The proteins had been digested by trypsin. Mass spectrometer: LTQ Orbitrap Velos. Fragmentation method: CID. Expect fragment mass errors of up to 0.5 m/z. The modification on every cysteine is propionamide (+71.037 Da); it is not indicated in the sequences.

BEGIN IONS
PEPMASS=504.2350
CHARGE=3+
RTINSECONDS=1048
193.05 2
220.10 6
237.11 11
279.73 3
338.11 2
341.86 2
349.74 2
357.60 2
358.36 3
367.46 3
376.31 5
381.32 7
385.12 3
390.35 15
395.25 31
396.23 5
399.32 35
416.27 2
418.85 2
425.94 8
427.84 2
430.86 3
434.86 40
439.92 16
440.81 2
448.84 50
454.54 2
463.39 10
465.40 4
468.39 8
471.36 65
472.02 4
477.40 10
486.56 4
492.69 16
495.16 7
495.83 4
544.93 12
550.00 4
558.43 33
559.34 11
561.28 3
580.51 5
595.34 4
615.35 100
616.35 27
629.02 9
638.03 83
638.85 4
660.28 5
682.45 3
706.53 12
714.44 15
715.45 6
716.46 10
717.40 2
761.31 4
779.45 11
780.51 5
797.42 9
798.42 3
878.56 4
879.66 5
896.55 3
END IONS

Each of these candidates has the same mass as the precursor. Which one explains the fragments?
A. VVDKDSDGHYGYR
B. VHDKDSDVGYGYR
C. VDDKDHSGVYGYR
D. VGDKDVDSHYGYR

B (VHDKDSDVGYGYR). Matched b and y ions per candidate: 7 for A, 19 for B, 11 for C and 7 for D.

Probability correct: 99%
Peak labels: 237.11 b2; 279.73 y4^2+; 341.86 b6^2+; 390.35 b7-H2O^2+; 395.25 y3; 396.23 y3 13C; 399.32 b7^2+; 425.94 y11^3+; 439.92 b8-H2O^2+; 448.84 b8^2+; 463.39 b4-NH3; 468.39 b9-H2O^2+; 471.36 y12^3+; 477.40 b9^2+; 558.43 y4; 559.34 y4 13C; 580.51 y10^2+; 595.34 b5; 615.35 y5; 616.35 y5 13C; 629.02 y11-H2O^2+; 638.03 y11^2+; 682.45 b6; 706.53 y12^2+; 714.44 y6; 715.45 y6 13C; 779.45 b7-H2O; 780.51 b7-H2O 13C; 797.42 b7; 798.42 b7 13C; 896.55 b8